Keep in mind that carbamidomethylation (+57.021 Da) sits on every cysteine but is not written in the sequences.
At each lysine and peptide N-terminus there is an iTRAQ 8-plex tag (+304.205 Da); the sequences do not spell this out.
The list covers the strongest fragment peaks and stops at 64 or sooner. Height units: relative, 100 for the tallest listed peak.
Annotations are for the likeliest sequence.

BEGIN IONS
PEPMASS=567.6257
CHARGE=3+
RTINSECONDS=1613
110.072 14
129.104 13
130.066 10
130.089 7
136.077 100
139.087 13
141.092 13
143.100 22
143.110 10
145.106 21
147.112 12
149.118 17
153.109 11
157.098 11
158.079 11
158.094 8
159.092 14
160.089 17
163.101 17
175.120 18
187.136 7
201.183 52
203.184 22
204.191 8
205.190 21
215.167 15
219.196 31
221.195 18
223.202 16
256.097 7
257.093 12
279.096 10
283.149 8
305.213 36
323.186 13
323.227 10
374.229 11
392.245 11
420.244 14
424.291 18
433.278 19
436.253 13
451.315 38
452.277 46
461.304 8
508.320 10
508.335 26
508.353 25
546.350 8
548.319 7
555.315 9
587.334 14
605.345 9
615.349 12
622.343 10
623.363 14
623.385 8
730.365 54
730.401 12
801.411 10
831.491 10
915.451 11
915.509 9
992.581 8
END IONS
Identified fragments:
- 451.315: y1
- 508.335: y2
- 623.363: y3
- 452.277: b1
- 615.349: b2
- 730.365: b3
- 801.411: b4
- 915.451: b5
- 605.345: y3-H2O
- 424.291: a1
- 136.077: Y immonium
- 305.213: tag ion
Proposed peptide: FYDANYDGK [almost certain, 99%]
Chemical formula: C64[13C]14H113N17[15N]2O23 | Monoisotopic mass: 1699.8667 Da | Precursor error: -6.7 ppm | Cleavages seen: 8 of 8 | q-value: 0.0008 | Source protein: Microtubule associated protein RP/EB family member 2 (MAPRE2, A0ABI7XK63) | Protein positions: 145-153

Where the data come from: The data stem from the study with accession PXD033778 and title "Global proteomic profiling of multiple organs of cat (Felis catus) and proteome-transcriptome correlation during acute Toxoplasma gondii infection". The sample was sourced from Felis catus. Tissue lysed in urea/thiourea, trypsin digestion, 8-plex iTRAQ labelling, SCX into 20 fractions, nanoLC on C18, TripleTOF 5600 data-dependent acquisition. Sample details: time: 7 days post-infection. Digested with trypsin. The instrument in this experiment was TripleTOF 5600.